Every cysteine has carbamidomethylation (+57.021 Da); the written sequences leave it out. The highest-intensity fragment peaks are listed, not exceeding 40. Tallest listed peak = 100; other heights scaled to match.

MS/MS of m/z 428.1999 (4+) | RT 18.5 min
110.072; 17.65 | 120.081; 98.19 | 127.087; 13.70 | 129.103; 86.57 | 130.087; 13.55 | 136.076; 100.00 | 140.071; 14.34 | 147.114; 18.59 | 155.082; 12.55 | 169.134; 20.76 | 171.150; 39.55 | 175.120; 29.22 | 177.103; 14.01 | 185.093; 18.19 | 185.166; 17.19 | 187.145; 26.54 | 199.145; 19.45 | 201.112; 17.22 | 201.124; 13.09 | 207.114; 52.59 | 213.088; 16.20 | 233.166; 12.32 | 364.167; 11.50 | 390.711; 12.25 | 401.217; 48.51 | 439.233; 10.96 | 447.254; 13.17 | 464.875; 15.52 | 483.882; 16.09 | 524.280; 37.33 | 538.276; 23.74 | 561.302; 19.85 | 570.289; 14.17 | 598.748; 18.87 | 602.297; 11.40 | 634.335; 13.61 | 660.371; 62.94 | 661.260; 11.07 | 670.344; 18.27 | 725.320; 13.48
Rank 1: IFGPVKDYECHCGK 0.90
Elemental formula: C75H112N20O22S2
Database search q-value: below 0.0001
Fragment ions:
y1 147.11
y3 364.17
y5 661.26
y9^2 598.75
y11^3 464.88
y12^2 725.32
y12^3 483.88
y1-18 129.10
y1-17 130.09
a2 233.17
immonium H 110.07
immonium F 120.08
immonium Y 136.08

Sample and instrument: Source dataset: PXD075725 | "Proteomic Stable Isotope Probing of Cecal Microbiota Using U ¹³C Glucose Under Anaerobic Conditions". Recorded for this sample: organism: mouse cecal microbiota; treatment: 100% U-13C glucose labelling; medium: deoxygenated M9 medium with 0.3 g/L sodium thioglycolate; setting: anaerobic incubation. Digestion: trypsin. The fragmentation method was HCD, and the measurements were made on Orbitrap Fusion Lumos.